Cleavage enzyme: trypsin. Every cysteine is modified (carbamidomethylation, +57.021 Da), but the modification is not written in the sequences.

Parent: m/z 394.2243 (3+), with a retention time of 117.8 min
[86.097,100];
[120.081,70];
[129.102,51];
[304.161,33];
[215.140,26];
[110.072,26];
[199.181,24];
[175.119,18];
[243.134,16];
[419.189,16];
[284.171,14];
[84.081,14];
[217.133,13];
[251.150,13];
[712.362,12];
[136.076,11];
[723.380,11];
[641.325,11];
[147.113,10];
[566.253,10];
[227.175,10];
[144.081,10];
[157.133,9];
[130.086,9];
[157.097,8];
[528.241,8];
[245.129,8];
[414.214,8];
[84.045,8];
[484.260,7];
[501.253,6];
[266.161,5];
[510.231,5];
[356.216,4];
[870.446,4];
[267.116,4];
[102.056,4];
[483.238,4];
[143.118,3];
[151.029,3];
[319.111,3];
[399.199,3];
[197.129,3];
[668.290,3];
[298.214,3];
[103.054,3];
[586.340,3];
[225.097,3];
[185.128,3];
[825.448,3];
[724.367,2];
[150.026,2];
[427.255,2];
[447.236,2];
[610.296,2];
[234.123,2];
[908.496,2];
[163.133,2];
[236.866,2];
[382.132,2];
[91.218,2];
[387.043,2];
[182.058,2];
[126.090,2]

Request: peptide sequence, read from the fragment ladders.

The precursor is at m/z 394.2243, its charge is 3+, and its neutral mass is 1179.651 Da.

y ions read from the C-terminal end; the starting point is water plus a proton (19.018):
y1 147.113: +128.095 = K
y2 284.171: +137.058 = H
y3 399.199: +115.028 = D
y4 528.241: +129.042 = E
y5 641.325: +113.084 = L/I
y6 712.362: +71.037 = A
y7 825.448: +113.086 = L/I
From the final y ion to the whole peptide (MH+): 355.21 = an open gap

Reading from the N-terminal end, the b series starts at a proton (1.007):
b2 227.175: +226.168 = tentatively L/I + L/I
b3 356.216: +129.041 = E

That gives [226.168 Da]ELALEDHK; these steps do not settle the rest. I and L are not distinguished.

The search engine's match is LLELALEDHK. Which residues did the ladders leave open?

Gap 226.168 -> LL (226.168)
The peptide's calculated mass is 1179.650 Da.

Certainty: 99%
Assignments:
m/z 84.05: imm(E-H2O)
m/z 84.08: imm(K-NH3)
m/z 86.10: imm(L/I)
m/z 102.06: imm(E)
m/z 110.07: imm(H)
m/z 129.10: y1-H2O+
m/z 130.09: y1-NH3+
m/z 147.11: y1+
m/z 199.18: a2+
m/z 227.18: b2+
m/z 266.16: y2-H2O+
m/z 284.17: y2+
m/z 298.21: int LAL
m/z 356.22: b3+
m/z 382.13: int EDH
m/z 399.20: y3+
m/z 427.26: int LELA
m/z 510.23: y4-H2O+
m/z 528.24: y4+
m/z 641.33: y5+
m/z 712.36: y6+
m/z 825.45: y7+